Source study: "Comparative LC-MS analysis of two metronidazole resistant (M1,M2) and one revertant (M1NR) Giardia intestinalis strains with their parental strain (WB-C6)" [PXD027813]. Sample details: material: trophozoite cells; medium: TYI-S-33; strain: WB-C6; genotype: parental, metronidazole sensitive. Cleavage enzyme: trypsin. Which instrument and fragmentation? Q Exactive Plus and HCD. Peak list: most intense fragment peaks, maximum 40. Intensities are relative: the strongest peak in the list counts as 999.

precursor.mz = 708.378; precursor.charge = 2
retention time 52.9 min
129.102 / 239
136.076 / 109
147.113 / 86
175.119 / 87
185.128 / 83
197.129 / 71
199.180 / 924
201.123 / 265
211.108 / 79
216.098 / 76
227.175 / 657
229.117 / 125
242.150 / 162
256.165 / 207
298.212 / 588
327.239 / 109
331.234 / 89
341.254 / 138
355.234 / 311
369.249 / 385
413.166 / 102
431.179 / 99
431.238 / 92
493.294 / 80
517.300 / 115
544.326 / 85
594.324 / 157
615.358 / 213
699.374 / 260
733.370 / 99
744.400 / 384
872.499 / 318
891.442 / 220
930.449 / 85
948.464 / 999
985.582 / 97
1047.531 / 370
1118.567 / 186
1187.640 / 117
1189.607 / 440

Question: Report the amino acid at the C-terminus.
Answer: Arginine (R)

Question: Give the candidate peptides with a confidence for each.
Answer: EVSDLKEALANAR [99%]

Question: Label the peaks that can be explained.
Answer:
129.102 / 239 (none)
136.076 / 109 (none)
147.113 / 86 (none)
175.119 / 87 (y1)
185.128 / 83 (none)
197.129 / 71 (none)
199.180 / 924 (none)
201.123 / 265 (a2)
211.108 / 79 (b2-H2O)
216.098 / 76 (none)
227.175 / 657 (none)
229.117 / 125 (b2)
242.150 / 162 (none)
256.165 / 207 (int(ALA))
298.212 / 588 (none)
327.239 / 109 (none)
331.234 / 89 (none)
341.254 / 138 (none)
355.234 / 311 (none)
369.249 / 385 (none)
413.166 / 102 (b4-H2O)
431.179 / 99 (b4)
431.238 / 92 (y4)
493.294 / 80 (y9(2+))
517.300 / 115 (none)
544.326 / 85 (y5)
594.324 / 157 (y11(2+))
615.358 / 213 (y6)
699.374 / 260 (p-H2O(2+))
733.370 / 99 (none)
744.400 / 384 (y7)
872.499 / 318 (y8)
891.442 / 220 (none)
930.449 / 85 (none)
948.464 / 999 (none)
985.582 / 97 (y9)
1047.531 / 370 (none)
1118.567 / 186 (none)
1187.640 / 117 (y11)
1189.607 / 440 (none)
Probably mixed in: IIAAVGGTTDADLAK, charge 2, m/z 708.39; its peaks: y1 147.113, b2 227.175, b3 298.212, y3 331.234, b4 369.249, y5 517.300, y7 733.370, y9 891.442, y10 948.464, y11 1047.531, y12 1118.567, y13 1189.607